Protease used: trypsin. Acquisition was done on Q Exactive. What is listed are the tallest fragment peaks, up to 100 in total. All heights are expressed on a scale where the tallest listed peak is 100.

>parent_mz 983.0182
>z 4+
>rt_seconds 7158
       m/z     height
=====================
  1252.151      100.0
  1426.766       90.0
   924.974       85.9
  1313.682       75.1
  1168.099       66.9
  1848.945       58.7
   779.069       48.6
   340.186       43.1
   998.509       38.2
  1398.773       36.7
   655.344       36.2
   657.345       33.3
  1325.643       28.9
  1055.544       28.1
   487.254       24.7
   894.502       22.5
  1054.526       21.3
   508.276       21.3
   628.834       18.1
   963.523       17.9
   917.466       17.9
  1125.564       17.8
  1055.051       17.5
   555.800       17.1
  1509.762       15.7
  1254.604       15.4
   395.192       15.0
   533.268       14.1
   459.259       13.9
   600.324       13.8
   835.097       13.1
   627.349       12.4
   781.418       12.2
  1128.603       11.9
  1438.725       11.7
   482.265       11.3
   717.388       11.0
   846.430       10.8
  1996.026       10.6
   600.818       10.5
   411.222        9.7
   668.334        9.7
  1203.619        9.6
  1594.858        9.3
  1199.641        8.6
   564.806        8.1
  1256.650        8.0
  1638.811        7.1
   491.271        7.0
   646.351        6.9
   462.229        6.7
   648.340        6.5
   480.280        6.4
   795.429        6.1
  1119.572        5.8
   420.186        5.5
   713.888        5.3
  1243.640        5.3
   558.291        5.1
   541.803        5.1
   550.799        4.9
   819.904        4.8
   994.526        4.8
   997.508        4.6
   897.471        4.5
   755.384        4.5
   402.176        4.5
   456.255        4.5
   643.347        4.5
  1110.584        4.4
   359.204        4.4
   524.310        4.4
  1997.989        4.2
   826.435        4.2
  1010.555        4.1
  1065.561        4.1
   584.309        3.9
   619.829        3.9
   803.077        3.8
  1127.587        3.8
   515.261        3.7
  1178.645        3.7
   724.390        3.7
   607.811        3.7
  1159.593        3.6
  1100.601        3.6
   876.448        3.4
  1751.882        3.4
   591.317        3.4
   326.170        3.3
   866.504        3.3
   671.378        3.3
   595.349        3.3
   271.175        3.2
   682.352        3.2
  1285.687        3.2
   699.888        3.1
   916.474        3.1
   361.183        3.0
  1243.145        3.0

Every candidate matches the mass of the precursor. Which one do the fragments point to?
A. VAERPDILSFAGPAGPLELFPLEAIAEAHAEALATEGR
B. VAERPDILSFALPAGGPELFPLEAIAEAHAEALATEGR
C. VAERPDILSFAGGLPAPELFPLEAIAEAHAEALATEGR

Candidate C. b and y ion matches: 36 for A, 37 for B and 44 for C.

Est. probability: 0.99
Identified fragments: 361.183 [y3]; 462.229 [y4]; 533.268 [y5]; 646.351 [y6]; 717.388 [y7]; 846.430 [y8]; 917.466 [y9]; 1054.526 [y10]; 1125.564 [y11]; 1254.604 [y12]; 1325.643 [y13]; 1438.725 [y14]; 1509.762 [y15]; 755.384 [y15++]; 1638.811 [y16]; 819.904 [y16++]; 1751.882 [y17]; 876.448 [y17++]; 1848.945 [y18]; 924.974 [y18++]; 1996.026 [y19]; 998.509 [y19++]; 1055.051 [y20++]; 1119.572 [y21++]; 1168.099 [y22++]; 779.069 [y22+++]; 1203.619 [y23++]; 1252.151 [y24++]; 835.097 [y24+++]; 456.255 [b4]; 668.334 [b6]; 781.418 [b7]; 894.502 [b8]; 491.271 [b9++]; 1128.603 [b10]; 564.806 [b10++]; 1199.641 [b11]; 600.324 [b11++]; 628.834 [b12++]; 1313.682 [b13]; 657.345 [b13++]; 1426.766 [b14]; 713.888 [b14++]; 1594.858 [b16]; 515.261 [y5-H2O]; 1159.593 [y22-NH3++]; 1243.145 [y24-H2O++]; 1243.640 [y24-NH3++]; 963.523 [b9-H2O]; 482.265 [b9-H2O++]; 1110.584 [b10-H2O]; 555.800 [b10-H2O++]; 591.317 [b11-H2O++]; 619.829 [b12-H2O++]; 648.340 [b13-H2O++]; 866.504 [a8]; 1100.601 [a10]; 1285.687 [a13]; 1398.773 [a14]; 326.170 [int PDI]; 340.186 [int PEL]; 395.192 [int PAPE]; 411.222 [int APEL]; 487.254 [int PELF]; 508.276 [int PAPEL]; 524.310 [int PLEAI]; 584.309 [int PELFP]; 655.344 [int PAPELF]; 1055.544 [y20++ isotope]